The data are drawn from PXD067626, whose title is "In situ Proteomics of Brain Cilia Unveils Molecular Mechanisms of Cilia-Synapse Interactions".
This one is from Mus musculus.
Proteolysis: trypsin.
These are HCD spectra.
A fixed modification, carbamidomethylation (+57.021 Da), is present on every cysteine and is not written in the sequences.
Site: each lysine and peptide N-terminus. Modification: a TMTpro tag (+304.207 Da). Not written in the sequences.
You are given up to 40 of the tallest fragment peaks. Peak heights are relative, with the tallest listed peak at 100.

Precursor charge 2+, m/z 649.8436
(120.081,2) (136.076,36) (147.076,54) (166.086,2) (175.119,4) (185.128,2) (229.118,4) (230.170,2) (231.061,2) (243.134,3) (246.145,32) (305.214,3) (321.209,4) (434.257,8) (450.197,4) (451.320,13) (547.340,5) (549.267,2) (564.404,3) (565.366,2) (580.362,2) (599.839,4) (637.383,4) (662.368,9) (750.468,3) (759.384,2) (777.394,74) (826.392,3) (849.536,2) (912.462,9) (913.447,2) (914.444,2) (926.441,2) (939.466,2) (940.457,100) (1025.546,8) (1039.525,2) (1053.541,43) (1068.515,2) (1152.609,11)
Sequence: EIDDYIVQ (99%)
Elemental formula: C52[13C]7H92N10[15N]2O20 | Calculated monoisotopic mass: 1297.6726 Da | Error: +0.0 ppm | Cleavages seen: 7 of 7 | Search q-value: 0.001 | Protein's organism: Mus musculus | Neutral mass: 1297.673 Da
Fragment matches: 940.457 b5, 777.394 b4, 147.076 y1, 1053.541 b6, 136.076 imm(Y), 246.145 y2, 1152.609 b7, 912.462 a5, 662.368 b3, 1025.546 a6, 434.257 b1, 547.340 b2, 229.118 y2-NH3, 305.214 whole tag, 231.061 int. DD, 759.384 b4-H2O